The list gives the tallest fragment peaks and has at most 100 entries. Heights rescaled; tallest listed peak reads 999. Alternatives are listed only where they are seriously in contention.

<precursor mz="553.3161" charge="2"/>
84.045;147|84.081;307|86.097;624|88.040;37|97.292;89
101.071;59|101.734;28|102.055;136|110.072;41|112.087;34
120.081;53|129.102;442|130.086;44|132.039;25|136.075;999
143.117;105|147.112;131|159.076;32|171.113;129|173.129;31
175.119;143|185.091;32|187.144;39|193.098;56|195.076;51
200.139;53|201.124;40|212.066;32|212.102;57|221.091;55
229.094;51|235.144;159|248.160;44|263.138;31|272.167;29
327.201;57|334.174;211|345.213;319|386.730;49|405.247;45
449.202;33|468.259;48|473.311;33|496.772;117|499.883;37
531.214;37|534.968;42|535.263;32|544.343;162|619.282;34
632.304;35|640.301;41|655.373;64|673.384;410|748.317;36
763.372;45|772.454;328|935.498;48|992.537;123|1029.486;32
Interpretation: LGYVEAKPTK (confidence 99%)
Mods: none; Formula: C51H84N12O15; Calculated monoisotopic mass: 1104.6179 Da; Precursor mass error: -0.2 ppm; Share of listed intensity explained: 80%; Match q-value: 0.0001; Taxon: Toxoplasma gondii; Neutral mass: 1104.618 Da
Fragment matches:
Imm-E-H2O: 84.05
Imm-K-NH3: 84.08
Imm-L/I: 86.10
Imm-E: 102.06
y1-H2O: 129.10
y1-NH3: 130.09
Imm-Y: 136.08
a2: 143.12
y1: 147.11
b2: 171.11
int. GY-CO: 193.10
int. AK: 200.14
int. GY: 221.09
int. YV-CO: 235.14
y2: 248.16
int. YV: 263.14
y3-H2O: 327.20
b3: 334.17
y3: 345.21
y7 2+: 386.73
int. GYVE: 449.20
y8 2+: 468.26
y4: 473.31
y9 2+: 496.77
y5: 544.34
y6-H2O: 655.37
y6: 673.38
y7: 772.45
y9: 992.54

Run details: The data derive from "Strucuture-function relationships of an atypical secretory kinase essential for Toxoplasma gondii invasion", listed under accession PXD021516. Origin (species): Toxoplasma gondii GT1. Toxoplasma gondii tachyzoites with the rhoptry kinase RON13 knocked down were compared with parental parasites. RON4 was immunoprecipitated and analysed by mass spectrometry to study the RON complex. The study aims to show how RON13 affects phosphorylation and invasion. Cleaved with trypsin. The mass spectrometer was Q Exactive Plus.